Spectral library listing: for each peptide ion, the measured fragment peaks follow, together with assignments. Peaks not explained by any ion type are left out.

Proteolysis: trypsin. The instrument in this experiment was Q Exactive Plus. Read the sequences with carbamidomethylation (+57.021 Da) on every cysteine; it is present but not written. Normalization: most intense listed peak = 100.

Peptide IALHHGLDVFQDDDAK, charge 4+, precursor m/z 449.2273
129.102 100 y1-H2O
130.086 27 y1-NH3
147.112 60 y1
157.134 21 a2
185.128 30 b2
201.123 33 y2-NH3
218.150 58 y2
286.138 6 internal GLD
333.178 18 y3
346.087 6 internal DDD
423.198 23 internal HGLD
429.236 72 b8++
478.770 7 b9++
563.227 50 y5
572.329 8 b5
674.257 52 y6-NH3
857.461 75 b8
956.527 12 b9
P(correct): 98%